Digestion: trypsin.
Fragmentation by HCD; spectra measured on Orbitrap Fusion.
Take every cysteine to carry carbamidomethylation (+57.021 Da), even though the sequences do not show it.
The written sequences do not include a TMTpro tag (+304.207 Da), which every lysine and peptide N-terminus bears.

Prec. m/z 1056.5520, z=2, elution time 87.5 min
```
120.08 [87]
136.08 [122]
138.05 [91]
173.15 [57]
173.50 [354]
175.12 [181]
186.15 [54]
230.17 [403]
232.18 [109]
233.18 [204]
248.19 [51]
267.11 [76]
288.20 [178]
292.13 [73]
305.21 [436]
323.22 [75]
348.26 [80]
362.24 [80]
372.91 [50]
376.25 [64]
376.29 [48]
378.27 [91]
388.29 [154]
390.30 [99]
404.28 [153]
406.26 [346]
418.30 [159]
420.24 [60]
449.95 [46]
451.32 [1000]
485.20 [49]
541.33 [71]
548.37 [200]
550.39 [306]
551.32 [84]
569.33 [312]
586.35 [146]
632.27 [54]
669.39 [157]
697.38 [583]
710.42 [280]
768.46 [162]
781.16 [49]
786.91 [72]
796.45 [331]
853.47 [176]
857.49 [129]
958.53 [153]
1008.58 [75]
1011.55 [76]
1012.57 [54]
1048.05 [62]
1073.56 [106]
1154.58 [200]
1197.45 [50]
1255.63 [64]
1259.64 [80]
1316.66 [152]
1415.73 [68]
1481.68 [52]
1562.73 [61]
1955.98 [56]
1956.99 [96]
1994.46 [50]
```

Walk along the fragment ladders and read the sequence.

Charge 2+ and m/z 1056.5520 put the neutral mass of the precursor at 2111.089 Da.

y ladder (C-terminus first), start = water + proton (19.018):
y1 451.32: +432.30 = K(+304.21)
y2 550.39: +99.07 = V
y3 710.42: +160.03 = C(+57.02)
y4 857.49: +147.07 = F
y5 958.53: +101.04 = T
y6 1073.56: +115.03 = D
y7 1259.64: +186.08 = W
y8 1316.66: +57.02 = G
y9 1415.73: +99.07 = V
From: last y ion; to: whole peptide (MH+); difference: 696.37 = a gap of unknown composition

Here is the b series, read from the N-terminus and starting from a proton (1.007):
b1 406.26: +405.25 = T with the terminal +304.21
b2 569.33: +163.07 = Y
b3 697.38: +128.05 = Q
b4 796.45: +99.07 = V
b5 853.47: +57.02 = G
b7 1154.58: +301.11 = possibly D + W (order not shown)
b8 1255.63: +101.05 = T
b10 1562.73: +307.10 = possibly C(+57.02) + F (order not shown)
From the final b ion to the whole peptide (MH+ minus water): 531.36 = possibly K(+304.21) + V (order not shown)

The match is TYQVGWDTFCVK (calculated mass 2111.101 Da).

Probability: 0.99
Peaks accounted for: y1 451.32 | b3 697.38 | cleaved tag 305.21 | b1 406.26 | b4 796.45 | b2 569.33 | y2 550.39 | y3 710.42 | b7 1154.58 | b5 853.47 | a4 768.46 | a3 669.39 | y5 958.53 | y8 1316.66 | y4 857.49 | imm(Y) 136.08 | y6 1073.56 | a1 378.27 | imm(F) 120.08 | b2-H2O 551.32 | y7 1259.64 | internal-YQ 292.13 | a2 541.33 | y9 1415.73 | b8 1255.63 | p-NH3²⁺ 1048.05 | b10 1562.73